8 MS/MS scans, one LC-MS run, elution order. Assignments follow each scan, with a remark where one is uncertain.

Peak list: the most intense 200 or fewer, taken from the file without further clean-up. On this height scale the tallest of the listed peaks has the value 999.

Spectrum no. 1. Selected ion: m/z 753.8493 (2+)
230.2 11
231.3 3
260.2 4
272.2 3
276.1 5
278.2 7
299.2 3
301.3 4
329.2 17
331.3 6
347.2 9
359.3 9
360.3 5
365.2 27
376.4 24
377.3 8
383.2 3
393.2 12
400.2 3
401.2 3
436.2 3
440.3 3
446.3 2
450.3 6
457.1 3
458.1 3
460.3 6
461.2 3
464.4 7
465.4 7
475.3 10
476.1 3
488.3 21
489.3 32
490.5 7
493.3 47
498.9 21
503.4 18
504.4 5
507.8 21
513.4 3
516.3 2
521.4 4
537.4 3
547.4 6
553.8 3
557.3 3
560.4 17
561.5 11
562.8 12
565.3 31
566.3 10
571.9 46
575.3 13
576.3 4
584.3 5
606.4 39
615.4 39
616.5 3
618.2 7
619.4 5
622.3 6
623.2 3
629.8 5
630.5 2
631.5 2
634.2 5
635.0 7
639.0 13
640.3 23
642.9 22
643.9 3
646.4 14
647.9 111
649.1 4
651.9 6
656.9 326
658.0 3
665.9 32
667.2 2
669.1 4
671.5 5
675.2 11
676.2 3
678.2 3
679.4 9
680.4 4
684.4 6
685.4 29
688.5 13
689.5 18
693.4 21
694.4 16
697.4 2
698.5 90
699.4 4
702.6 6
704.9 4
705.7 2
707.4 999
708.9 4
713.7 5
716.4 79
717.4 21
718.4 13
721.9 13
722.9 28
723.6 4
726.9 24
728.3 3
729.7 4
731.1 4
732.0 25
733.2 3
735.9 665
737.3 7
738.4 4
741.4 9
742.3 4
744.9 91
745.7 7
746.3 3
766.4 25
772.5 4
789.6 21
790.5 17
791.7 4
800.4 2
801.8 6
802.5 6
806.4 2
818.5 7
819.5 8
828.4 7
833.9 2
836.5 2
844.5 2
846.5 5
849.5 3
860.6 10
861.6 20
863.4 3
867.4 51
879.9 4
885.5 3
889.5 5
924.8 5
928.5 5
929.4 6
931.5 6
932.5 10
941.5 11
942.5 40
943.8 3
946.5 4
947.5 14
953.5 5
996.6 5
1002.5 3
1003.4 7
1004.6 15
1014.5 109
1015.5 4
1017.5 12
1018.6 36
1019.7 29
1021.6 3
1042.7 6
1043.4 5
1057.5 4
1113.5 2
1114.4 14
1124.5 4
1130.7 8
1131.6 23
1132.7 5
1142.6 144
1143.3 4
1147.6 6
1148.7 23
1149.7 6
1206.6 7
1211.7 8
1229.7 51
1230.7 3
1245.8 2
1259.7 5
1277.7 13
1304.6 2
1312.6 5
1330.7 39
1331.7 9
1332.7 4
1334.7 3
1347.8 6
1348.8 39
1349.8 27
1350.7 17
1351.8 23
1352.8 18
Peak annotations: 1142.6 -> b9, 1014.5 -> b8, 744.9 -> precursor-H2O^2+, 1229.7 -> b10, 493.3 -> y5, 942.5 -> y10, 1330.7 -> b11, 565.3 -> b3, 365.2 -> y4, 766.4 -> b6, 640.3 -> y6, 566.3 -> b3 iso1, 1331.7 -> b11 iso1, 1015.5 -> b8 iso1, 1230.7 -> b10 iso1
Sequence: (+229.16)-YGDGGSTFQSTTG
Confidence: 90%
Elemental formula: C61[13C]4H96N15[15N]O25
Observed mass: 1505.684 Da

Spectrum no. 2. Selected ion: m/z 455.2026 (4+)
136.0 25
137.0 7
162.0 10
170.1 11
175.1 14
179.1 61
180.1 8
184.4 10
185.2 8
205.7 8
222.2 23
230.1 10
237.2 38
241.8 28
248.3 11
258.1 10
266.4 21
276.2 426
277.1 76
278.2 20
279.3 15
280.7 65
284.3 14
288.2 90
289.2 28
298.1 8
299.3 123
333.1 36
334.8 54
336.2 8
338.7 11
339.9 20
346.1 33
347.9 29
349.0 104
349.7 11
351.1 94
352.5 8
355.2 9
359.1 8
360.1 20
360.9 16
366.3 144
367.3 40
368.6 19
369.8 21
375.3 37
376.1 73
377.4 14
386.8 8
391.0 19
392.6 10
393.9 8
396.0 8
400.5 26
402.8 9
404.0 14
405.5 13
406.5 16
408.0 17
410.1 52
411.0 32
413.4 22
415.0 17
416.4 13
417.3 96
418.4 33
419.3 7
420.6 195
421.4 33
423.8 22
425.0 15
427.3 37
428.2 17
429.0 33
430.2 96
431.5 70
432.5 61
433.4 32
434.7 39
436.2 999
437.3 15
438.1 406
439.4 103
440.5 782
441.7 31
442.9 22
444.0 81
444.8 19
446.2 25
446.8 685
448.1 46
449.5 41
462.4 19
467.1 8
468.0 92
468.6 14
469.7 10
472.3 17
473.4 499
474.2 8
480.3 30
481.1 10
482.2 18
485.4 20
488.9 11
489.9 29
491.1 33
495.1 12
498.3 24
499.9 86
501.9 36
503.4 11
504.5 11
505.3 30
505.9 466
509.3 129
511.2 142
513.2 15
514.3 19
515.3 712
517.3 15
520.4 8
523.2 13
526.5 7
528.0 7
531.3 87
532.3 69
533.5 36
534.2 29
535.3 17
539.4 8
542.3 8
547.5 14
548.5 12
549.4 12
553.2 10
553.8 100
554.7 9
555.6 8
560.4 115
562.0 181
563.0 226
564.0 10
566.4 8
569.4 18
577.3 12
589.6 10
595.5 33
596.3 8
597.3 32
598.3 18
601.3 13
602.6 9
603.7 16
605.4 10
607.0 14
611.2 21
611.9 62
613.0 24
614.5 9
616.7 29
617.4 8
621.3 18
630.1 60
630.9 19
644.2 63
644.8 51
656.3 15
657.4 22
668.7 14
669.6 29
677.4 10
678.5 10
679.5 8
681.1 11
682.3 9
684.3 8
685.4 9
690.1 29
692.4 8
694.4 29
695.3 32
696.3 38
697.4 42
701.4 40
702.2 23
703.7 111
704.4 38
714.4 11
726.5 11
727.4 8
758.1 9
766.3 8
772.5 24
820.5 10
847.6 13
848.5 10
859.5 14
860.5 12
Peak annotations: 515.3 -> b10^3+, 276.2 -> y2, 562.0 -> y8^2+, 299.3 -> b3^2+, 560.4 -> y4, 703.7 -> b9^2+, 430.2 -> b5^2+, 179.1 -> y1, 697.4 -> y5, 696.3 -> b4, 597.3 -> b3, 136.0 -> Y immonium
Sequence: (+229.16)-HDDVYFDHFHPC(+57.02)
Confidence: 98%
Elemental formula: C80[13C]4H109N20[15N]O23S
Observed mass: 1816.781 Da

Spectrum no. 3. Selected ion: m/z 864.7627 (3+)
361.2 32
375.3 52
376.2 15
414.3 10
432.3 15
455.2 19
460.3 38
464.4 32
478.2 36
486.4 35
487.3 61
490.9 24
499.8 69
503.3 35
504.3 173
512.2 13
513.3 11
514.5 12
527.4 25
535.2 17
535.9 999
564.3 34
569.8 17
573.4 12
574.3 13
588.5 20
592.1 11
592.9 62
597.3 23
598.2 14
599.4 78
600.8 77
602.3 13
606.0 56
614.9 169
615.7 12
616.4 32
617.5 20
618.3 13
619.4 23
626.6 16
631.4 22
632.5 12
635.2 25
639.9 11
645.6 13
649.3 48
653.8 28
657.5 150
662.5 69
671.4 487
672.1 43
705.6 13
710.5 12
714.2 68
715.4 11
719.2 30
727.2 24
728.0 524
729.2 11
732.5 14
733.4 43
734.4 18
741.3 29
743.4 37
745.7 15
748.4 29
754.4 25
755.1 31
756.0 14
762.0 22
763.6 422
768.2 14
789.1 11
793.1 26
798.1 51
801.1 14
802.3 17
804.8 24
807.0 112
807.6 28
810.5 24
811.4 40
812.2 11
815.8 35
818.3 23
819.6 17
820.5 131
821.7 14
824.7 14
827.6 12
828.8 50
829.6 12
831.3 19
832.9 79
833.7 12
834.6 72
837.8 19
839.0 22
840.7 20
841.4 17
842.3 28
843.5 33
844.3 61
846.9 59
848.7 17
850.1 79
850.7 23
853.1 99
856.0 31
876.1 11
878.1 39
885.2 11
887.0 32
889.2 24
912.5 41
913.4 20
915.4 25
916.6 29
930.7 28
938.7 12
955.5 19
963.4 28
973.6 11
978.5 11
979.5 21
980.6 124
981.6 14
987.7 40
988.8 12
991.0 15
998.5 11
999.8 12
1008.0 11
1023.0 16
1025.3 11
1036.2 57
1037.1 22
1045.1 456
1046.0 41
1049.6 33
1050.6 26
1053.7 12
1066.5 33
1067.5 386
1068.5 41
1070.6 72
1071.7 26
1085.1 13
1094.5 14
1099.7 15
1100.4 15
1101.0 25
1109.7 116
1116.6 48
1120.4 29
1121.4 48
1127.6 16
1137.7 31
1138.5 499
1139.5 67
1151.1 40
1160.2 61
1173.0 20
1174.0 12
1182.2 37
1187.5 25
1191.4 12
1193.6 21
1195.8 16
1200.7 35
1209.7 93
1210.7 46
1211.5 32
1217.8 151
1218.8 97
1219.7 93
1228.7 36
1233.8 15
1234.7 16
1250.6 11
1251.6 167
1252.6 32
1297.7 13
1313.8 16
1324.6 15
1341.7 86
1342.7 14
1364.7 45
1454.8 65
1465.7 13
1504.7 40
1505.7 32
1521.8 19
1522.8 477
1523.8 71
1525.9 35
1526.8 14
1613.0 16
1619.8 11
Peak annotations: 535.9 -> b7^2+, 728.0 -> b11^2+, 1138.5 -> y10, 671.4 -> b10^2+, 1522.8 -> y14, 1045.1 -> b17^2+, 763.6 -> b12^2+, 1067.5 -> y9, 504.3 -> y4, 614.9 -> b9^2+, 1251.6 -> y11, 820.5 -> y7, 980.6 -> y8, 1109.7 -> b8-H2O or b18^2+, 807.0 -> b13^2+, 1209.7 -> b20^2+, 1341.7 -> b10, 599.4 -> b3-NH3, 1070.6 -> b7, 1523.8 -> y14 iso1, 1139.5 -> y10 iso1, 1454.8 -> b11, 487.3 -> y4-NH3, 375.3 -> y3, 1116.6 -> y20^2+, 1364.7 -> y12, 1068.5 -> y9 iso1, 460.3 -> b2, 1228.7 -> b9, 1525.9 -> b12, 616.4 -> b3, 887.0 -> b14^2+, 1252.6 -> y11 iso1, 361.2 -> b1, 963.4 -> y8-NH3, 1071.7 -> b7 iso1, 619.4 -> y5, 762.0 -> y14^2+, 376.2 -> y3 iso1, 1342.7 -> b10 iso1, 1526.8 -> b12 iso1, 981.6 -> y8 iso1
Sequence: (+229.16)-MVRPNQDGTLIASC(+57.02)SNDQ(+0.98)TVR
Confidence: 95%
Elemental formula: C102[13C]4H179N32[15N]O38S2
Observed mass: 2591.266 Da

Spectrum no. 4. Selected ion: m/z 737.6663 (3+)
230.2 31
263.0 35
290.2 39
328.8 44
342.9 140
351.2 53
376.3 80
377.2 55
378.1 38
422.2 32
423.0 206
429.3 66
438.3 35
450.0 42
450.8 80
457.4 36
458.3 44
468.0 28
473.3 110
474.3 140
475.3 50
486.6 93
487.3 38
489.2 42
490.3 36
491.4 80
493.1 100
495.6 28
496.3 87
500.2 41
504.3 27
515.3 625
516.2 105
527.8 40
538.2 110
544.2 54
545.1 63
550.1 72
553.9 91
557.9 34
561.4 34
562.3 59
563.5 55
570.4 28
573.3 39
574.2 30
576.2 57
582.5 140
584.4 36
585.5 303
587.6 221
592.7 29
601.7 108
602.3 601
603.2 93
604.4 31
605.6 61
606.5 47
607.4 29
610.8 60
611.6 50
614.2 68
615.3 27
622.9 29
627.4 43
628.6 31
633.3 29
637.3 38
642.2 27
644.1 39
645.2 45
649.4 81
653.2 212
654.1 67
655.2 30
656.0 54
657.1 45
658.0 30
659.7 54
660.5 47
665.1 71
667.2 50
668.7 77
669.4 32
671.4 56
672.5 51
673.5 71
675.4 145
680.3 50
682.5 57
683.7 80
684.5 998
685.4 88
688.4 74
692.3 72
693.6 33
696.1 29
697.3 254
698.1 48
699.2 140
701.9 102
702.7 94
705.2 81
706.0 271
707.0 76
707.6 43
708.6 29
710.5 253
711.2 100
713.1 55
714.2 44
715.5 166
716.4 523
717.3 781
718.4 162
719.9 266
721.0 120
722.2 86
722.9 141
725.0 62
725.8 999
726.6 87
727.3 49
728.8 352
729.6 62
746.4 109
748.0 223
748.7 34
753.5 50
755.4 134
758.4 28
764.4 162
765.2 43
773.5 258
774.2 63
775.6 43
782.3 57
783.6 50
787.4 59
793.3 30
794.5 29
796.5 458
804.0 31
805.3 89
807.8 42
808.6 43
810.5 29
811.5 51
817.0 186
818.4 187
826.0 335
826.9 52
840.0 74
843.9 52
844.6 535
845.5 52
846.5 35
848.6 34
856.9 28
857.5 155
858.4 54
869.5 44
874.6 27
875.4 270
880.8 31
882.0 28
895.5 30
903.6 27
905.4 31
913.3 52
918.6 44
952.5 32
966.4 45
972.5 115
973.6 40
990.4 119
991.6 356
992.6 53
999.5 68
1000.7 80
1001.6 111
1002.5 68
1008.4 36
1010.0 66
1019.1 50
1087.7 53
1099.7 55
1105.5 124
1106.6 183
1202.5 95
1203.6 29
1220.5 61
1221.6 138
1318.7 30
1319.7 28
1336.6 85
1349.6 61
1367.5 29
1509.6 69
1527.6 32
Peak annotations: 684.5 -> b4 or y12^2+, 717.3 -> y6, 515.3 -> y4, 602.3 -> y5, 844.6 -> b5, 796.5 -> b12-H2O^2+, 991.6 -> b6, 585.5 -> b3, 875.4 -> y8, 697.3 -> b10^2+, 748.0 -> b11^2+, 423.0 -> b5^2+, 818.4 -> y7, 1106.6 -> b7, 718.4 -> y6 iso1, 764.4 -> y13^2+, 675.4 -> y12-H2O^2+, 342.9 -> b4^2+, 1221.6 -> b8, 755.4 -> y13-H2O^2+, 1105.5 -> y10, 990.4 -> y9, 972.5 -> y9-H2O, 516.2 -> y4 iso1, 1202.5 -> y11-H2O, 603.2 -> y5 iso1, 1336.6 -> b9, 1220.5 -> y11, 992.6 -> b6 iso1, 845.5 -> b5 iso1, 290.2 -> y2, 457.4 -> b2, 1527.6 -> y13
Sequence: (+229.16)-LNQVC(+57.02)FDDDGTS(+27.99)SPQDR
Confidence: 90%
Elemental formula: C87[13C]4H140N25[15N]O36S
Observed mass: 2209.977 Da

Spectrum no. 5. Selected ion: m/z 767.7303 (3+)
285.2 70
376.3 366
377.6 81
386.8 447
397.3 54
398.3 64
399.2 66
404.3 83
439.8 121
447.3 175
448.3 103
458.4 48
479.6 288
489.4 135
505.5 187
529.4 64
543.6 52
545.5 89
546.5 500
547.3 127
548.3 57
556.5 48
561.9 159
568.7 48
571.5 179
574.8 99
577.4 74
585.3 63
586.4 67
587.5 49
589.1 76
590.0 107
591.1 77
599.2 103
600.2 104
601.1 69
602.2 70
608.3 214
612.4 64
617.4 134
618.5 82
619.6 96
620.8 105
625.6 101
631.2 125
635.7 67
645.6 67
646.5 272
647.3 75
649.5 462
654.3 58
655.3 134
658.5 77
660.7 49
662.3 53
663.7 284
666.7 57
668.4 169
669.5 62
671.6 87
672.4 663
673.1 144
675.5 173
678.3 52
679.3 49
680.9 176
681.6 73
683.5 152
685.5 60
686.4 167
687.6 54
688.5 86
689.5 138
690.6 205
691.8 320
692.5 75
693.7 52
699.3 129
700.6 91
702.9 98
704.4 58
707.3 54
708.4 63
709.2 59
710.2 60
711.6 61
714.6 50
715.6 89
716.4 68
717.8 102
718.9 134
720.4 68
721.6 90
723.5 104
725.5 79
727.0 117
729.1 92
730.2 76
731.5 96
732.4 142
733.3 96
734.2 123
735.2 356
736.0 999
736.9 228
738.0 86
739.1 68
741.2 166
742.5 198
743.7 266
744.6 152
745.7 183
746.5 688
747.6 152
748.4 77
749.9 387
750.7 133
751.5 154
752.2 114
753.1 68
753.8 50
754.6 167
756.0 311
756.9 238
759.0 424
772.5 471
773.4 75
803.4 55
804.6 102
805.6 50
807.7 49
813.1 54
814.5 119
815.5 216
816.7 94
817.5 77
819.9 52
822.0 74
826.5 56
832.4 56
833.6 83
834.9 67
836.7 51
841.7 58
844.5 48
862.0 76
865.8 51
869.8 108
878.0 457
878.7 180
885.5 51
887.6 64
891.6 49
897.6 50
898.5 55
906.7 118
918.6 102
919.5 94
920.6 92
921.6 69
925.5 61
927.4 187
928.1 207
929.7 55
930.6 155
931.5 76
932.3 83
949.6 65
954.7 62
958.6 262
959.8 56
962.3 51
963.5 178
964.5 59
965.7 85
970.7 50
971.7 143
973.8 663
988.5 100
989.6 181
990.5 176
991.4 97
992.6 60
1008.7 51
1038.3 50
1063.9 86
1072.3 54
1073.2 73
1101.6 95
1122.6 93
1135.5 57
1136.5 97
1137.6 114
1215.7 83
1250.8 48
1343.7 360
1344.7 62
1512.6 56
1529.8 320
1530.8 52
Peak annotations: 672.4 -> b10^2+, 546.5 -> y3, 772.5 -> y5, 386.8 -> y5^2+, 376.3 -> y1, 1343.7 -> b10, 1529.8 -> b11, 958.6 -> y6, 815.5 -> b5, 608.3 -> b9^2+, 571.5 -> b3, 963.5 -> b15^2+, 675.5 -> y4, 686.4 -> b4 or y10^2+, 930.6 -> b6, 489.4 -> y2, 547.3 -> y3 iso1, 1101.6 -> b8, 816.7 -> b5 iso1, 1215.7 -> b9, 931.5 -> b6 iso1, 773.4 -> y5 iso1, 529.4 -> y3-NH3, 1344.7 -> b10 iso1, 959.8 -> y6 iso1, 1530.8 -> b11 iso1, 458.4 -> b2
Sequence: (+229.16)-N(+0.98)LIDEDGNNQWPEGLK(+229.16)
Confidence: 95%
Elemental formula: C95[13C]8H159N23[15N]2O34
Observed mass: 2300.169 Da

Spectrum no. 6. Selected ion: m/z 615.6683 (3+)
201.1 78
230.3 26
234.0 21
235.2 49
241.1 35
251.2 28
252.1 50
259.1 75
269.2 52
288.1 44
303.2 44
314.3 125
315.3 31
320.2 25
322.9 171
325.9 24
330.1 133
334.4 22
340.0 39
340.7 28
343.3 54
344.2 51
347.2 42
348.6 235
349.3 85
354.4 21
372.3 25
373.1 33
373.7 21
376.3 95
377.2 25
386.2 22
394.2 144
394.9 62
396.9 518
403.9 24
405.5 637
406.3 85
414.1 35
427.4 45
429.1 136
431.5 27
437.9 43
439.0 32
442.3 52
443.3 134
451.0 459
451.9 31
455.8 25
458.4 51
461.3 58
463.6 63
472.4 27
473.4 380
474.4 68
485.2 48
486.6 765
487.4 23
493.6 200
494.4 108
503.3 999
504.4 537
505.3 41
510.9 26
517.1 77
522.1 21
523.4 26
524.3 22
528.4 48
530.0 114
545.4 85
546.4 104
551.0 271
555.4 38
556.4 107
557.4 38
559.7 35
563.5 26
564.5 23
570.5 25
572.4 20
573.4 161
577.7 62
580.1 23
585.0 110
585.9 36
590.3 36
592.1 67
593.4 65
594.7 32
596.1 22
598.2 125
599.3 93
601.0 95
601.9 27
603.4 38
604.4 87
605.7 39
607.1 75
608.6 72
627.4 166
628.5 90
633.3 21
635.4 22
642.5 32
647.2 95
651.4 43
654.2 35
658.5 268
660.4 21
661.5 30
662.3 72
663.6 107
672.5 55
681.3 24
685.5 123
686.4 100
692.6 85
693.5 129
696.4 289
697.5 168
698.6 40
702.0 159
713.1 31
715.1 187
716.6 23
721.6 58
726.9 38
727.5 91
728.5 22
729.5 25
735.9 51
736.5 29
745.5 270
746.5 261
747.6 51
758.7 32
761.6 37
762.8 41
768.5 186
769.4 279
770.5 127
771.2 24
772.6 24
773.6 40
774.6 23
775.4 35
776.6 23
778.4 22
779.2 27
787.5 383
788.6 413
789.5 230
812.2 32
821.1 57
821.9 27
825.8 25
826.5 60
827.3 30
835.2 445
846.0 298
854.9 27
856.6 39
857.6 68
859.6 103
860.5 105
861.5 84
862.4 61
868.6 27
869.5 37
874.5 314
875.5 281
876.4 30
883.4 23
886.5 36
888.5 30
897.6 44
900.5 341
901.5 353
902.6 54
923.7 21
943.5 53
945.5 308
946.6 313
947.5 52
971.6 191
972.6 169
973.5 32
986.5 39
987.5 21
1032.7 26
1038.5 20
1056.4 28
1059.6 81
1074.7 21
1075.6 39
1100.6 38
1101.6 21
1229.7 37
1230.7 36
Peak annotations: 503.3 -> y4, 486.6 -> b7^2+, 451.0 -> b6^2+, 787.5 -> b5, 473.4 -> y8^2+, 900.5 -> b6, 874.5 -> y7, 945.5 -> y8, 769.4 -> b5-H2O, 551.0 -> b8^2+, 745.5 -> y6, 971.6 -> b7, 627.4 -> b4, 693.5 -> y12-H2O^2+, 530.0 -> y9^2+, 556.4 -> b3, 601.0 -> y10-H2O^2+, 628.5 -> b4 iso1, 406.3 -> y3, 343.3 -> b1, 269.2 -> y2, 528.4 -> a3, 1100.6 -> b8, 557.4 -> b3 iso1, 1229.7 -> b9, 1101.6 -> b8 iso1
Sequence: (+229.16)-LVNAC(+57.02)LAEELPHIH
Confidence: 99%
Elemental formula: C79[13C]4H134N21[15N]O23S
Observed mass: 1843.983 Da

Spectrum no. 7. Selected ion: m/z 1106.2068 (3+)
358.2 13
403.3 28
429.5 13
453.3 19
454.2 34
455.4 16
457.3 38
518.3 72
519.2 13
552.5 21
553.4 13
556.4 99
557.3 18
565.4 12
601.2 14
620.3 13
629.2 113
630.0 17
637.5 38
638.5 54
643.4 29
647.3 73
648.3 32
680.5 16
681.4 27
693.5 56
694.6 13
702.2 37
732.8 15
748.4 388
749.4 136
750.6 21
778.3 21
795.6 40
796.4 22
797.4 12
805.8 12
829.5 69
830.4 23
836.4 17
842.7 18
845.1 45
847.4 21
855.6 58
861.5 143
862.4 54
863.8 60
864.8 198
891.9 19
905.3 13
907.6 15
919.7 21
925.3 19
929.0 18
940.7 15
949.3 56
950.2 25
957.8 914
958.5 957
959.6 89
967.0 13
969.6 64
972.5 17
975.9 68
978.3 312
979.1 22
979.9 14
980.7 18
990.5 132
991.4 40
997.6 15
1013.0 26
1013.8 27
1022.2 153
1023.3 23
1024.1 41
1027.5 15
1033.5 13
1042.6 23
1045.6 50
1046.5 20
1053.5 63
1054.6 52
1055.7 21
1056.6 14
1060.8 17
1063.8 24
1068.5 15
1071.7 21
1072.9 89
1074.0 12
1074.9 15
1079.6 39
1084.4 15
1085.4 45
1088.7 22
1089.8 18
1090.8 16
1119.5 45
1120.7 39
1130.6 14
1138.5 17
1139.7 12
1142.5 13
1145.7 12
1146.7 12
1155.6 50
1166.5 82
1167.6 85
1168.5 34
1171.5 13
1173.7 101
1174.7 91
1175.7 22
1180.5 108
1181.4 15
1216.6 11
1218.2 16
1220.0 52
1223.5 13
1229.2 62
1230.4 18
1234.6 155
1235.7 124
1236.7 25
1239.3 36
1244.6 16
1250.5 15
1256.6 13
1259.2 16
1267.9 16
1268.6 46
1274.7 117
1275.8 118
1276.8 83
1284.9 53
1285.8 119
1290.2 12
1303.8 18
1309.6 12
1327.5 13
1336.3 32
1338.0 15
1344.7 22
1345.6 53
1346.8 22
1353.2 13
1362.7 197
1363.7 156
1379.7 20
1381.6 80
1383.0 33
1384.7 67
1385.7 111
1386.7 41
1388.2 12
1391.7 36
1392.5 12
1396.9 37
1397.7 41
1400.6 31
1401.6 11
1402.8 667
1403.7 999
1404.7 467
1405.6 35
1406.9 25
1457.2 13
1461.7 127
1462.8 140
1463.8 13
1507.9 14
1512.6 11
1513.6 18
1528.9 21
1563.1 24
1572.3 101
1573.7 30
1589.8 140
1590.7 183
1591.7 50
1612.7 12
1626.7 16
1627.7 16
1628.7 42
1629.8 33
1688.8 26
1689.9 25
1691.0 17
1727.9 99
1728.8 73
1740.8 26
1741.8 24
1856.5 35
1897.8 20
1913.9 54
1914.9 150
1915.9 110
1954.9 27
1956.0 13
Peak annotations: 957.8 -> y16^2+, 1402.8 -> b10, 748.4 -> y6, 978.3 -> b15^2+, 864.8 -> b13^2+, 1362.7 -> y11, 1363.7 -> y11 iso1, 1234.6 -> y10, 1022.2 -> y17^2+, 1914.9 -> y16, 861.5 -> y7, 1589.8 -> y13, 1462.8 -> y12 iso1, 749.4 -> y6 iso1, 990.5 -> y8, 1461.7 -> y12, 1235.7 -> y10 iso1, 1275.8 -> b9 iso1, 1274.7 -> b9, 1385.7 -> b10-NH3, 1915.9 -> y16 iso1, 1180.5 -> y20^2+, 1173.7 -> b8, 1727.9 -> b13, 556.4 -> b3, 1174.7 -> b8 iso1, 1072.9 -> y18^2+, 1728.8 -> b13 iso1, 647.3 -> y5, 518.3 -> y4, 829.5 -> b5, 862.4 -> y7 iso1, 1345.6 -> y11-NH3, 1045.6 -> b7, 1119.5 -> y9, 845.1 -> y14^2+, 1386.7 -> b10-NH3 iso1, 795.6 -> y13^2+, 991.4 -> y8 iso1, 1120.7 -> y9 iso1, 457.3 -> b2, 648.3 -> y5 iso1, 643.4 -> b4, 403.3 -> y3, 1688.8 -> y14, 1689.9 -> y14 iso1, 830.4 -> b5 iso1, 1346.8 -> y11-NH3 iso1, 1344.7 -> y11-H2O, 1046.5 -> b7 iso1, 557.3 -> b3 iso1, 519.2 -> y4 iso1
Sequence: (+229.16)-NLVSWESQTQPQ(+0.98)VQVQDEEITEDDLR
Confidence: 60%
Runners-up: (+229.16)-NLVSWESQTQ(+0.98)PQVQVQDEEITEDDLR, probability 30%
Observed mass: 3315.599 Da

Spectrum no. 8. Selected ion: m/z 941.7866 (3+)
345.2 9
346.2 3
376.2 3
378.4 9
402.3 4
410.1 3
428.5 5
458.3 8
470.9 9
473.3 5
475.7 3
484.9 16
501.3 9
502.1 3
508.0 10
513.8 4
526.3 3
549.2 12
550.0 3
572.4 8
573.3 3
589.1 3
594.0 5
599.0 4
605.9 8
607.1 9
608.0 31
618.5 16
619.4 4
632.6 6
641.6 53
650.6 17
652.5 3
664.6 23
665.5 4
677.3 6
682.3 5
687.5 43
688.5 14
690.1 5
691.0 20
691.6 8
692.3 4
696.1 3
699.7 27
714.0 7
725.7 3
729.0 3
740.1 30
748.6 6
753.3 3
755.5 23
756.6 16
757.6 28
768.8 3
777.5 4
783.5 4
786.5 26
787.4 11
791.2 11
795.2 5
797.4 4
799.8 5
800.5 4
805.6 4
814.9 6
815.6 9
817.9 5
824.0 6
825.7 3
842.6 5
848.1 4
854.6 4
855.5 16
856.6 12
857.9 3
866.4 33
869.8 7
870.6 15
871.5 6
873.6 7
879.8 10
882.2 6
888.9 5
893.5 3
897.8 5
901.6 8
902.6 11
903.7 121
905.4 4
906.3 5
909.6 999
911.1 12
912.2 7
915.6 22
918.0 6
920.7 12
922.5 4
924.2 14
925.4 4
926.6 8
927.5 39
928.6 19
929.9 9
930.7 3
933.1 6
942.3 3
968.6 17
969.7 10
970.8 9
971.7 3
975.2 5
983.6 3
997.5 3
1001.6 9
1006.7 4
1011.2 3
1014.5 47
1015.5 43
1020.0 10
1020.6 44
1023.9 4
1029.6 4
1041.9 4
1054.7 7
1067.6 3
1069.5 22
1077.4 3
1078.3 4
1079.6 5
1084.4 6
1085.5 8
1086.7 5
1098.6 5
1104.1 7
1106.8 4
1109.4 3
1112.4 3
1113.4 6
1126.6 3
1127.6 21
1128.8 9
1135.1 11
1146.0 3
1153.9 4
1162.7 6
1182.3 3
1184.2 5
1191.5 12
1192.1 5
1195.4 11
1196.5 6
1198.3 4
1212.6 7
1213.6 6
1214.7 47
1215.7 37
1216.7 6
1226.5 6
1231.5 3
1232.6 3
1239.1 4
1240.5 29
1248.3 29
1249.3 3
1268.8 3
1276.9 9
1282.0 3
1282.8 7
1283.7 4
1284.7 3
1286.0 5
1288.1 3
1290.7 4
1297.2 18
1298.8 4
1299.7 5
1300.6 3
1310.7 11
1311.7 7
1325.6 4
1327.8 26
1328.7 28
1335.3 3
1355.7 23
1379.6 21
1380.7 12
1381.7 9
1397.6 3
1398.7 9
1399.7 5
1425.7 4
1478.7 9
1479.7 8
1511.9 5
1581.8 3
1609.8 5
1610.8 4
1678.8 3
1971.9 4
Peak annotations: 909.6 -> precursor-H3PO4^3+, 1214.7 -> y11, 1014.5 -> y9, 687.5 -> b5, 927.5 -> y8, 1215.7 -> y11 iso1, 608.0 -> y11^2+, 740.1 -> b12-H2O^2+, 757.6 -> y14^2+, 1327.8 -> y12, 786.5 -> b6, 755.5 -> y6, 664.6 -> y12^2+, 1127.6 -> y10, 1379.6 -> b11-H2O, 928.6 -> y8 iso1, 688.5 -> b5 iso1, 1380.7 -> b11-H2O iso1, 787.4 -> b6 iso1, 1128.8 -> y10 iso1
Sequence: (+229.16)-DGVADVS(+79.97)IEDSVISLSGDHC(+57.02)IIGR
Confidence: 95%
Elemental formula: C112[13C]4H193N31[15N]O45PS
Observed mass: 2822.338 Da

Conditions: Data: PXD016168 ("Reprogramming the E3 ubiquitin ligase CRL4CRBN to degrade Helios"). Material from Homo sapiens was analysed. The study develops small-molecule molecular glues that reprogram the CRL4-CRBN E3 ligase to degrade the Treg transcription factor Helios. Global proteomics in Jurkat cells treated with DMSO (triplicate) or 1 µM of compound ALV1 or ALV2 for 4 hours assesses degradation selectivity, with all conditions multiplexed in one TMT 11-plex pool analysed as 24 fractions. Recorded for this sample: run type: fraction series; strain: Jurkat; material: cells; health: T-cell acute lymphoblastic leukemia cell line; time: 4 hours; tmt channels: vehicle (DMSO) x3, ALV1 1 µM, ALV2 1 µM; fraction: 24. Digest: trypsin. Instrument and fragmentation method: Orbitrap Fusion Lumos, CID. Fragment masses are of low resolution, good to about 0.5 m/z.